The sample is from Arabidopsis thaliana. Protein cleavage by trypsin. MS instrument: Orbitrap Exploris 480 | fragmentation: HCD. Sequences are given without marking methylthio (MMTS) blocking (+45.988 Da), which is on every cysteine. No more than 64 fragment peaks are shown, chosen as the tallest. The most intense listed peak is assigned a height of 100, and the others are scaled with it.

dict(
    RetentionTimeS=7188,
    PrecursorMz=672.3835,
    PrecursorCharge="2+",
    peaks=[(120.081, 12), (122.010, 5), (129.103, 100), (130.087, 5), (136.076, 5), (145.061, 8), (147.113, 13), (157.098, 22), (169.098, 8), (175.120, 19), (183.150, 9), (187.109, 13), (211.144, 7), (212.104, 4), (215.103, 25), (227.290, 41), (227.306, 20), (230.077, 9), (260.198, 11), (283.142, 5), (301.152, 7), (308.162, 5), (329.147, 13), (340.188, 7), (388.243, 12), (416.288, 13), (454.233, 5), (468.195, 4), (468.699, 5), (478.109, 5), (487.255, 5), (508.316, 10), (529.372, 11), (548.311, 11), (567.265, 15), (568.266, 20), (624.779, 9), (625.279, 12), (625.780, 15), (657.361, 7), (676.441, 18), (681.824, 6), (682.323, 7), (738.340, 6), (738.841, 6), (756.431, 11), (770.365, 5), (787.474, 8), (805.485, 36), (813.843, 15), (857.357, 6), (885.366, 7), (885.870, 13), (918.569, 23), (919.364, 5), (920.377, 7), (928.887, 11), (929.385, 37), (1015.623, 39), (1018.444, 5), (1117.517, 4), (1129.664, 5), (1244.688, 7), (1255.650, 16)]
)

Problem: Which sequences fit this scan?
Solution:
  VDNPLEFLGVLK: 99%

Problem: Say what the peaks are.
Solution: 120.081 (imm. F), 129.103 (y1-H2O), 130.087 (y1-NH3), 147.113 (y1), 187.109 (a2), 215.103 (b2), 260.198 (y2), 301.152 (a3), 329.147 (b3), 340.188 (internal PLE), 416.288 (y4), 454.233 (internal NPLE), 487.255 (internal PLEF), 508.316 (y9^2+), 529.372 (y5), 657.361 (internal PLEFLG), 676.441 (y6), 787.474 (y7-H2O), 805.485 (y7), 918.569 (y8), 1015.623 (y9), 1129.664 (y10), 1244.688 (y11)

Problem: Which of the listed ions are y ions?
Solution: y1, y2, y4, y5, y6, y7, y8, y9, y10 and y11.

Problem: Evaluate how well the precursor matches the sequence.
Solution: The error is +2.1 ppm, given a calculated m/z of 672.3821.

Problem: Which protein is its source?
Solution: Kinesin-like protein KIN-14A (KIN14A, Q9LX99), residues 308 to 319; the same sequence is also encoded elsewhere (other genes: 4).

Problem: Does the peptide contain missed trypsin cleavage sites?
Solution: Zero.